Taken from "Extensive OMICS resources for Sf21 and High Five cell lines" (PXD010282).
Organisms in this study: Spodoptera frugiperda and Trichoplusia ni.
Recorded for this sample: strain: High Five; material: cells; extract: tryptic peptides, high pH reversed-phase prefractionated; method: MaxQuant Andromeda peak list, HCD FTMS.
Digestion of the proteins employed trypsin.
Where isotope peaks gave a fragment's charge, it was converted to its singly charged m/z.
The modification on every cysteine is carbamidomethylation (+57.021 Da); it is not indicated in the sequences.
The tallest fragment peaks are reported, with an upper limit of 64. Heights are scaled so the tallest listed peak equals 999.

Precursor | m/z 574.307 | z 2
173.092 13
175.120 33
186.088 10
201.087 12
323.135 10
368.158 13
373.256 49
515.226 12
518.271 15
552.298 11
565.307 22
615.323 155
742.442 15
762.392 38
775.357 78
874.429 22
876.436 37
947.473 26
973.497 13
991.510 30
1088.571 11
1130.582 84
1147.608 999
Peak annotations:
precursor+ 1147.608
b7+ 775.357
y3+ 373.256
y1+ 175.120
y9+ 991.510
precursor-H2O++ 565.307
b8+ 874.429
b9+ 973.497
Proposed peptide: RTISDSDVVR, high
Elemental formula: C46H82N16O18
Matched intensity: 73%
Bond coverage: 4 of 9
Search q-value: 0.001
From protein: U2 snRNP-associated SURP motif-containing protein isoform X1 (LOC113501834, A0A7E5WES7)
Position in protein: 77-86
Measured neutral mass: 1146.599 Da